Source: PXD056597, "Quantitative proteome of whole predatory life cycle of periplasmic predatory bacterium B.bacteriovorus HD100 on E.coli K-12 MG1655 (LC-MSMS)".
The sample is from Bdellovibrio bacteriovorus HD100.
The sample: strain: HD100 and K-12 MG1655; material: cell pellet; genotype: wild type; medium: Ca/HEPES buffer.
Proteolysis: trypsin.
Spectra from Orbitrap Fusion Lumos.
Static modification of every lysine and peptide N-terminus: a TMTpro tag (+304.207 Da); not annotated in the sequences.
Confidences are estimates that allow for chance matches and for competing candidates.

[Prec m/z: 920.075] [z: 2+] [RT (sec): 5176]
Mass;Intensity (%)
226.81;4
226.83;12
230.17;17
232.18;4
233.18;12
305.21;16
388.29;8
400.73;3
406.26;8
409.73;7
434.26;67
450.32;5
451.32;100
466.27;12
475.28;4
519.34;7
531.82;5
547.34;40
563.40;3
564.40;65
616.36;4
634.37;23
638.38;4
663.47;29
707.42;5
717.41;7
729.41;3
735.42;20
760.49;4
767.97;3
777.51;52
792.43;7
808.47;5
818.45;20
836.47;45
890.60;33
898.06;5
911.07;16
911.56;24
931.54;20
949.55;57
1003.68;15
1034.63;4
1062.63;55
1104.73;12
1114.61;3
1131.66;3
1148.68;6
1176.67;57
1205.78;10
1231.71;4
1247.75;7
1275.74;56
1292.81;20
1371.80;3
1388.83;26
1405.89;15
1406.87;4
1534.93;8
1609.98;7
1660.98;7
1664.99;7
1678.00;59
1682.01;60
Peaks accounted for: 451.32 y1, 564.40 y2, 663.47 y3, 777.51 y4, 890.60 y5, 1003.68 y6, 1104.73 y7, 1205.78 y8, 1292.81 y9, 1405.89 y10, 434.26 b1, 547.34 b2, 634.37 b3, 735.42 b4, 836.47 b5, 949.55 b6, 1062.63 b7, 1176.67 b8, 1275.74 b9, 1388.83 b10, 760.49 y4-NH3, 616.36 b3-H2O, 717.41 b4-H2O, 818.45 b5-H2O, 931.54 b6-H2O, 1371.80 b10-NH3, 406.26 a1, 519.34 a2, 707.42 a4, 808.47 a5, 1034.63 a7, 1148.68 a8, 1247.75 a9, 911.07 prec-H2O 2+, 911.56 prec-NH3 2+, 305.21 intact tag
Candidates:
1) EISTTLLNVIK - 0.99
Modified residues: only the fixed ones
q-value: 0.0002
Source protein: Citrate synthase (cit, Q6MK98)
Position in protein: 88-98
Observed mass: 1838.135 Da
Residues the ladder does not order: none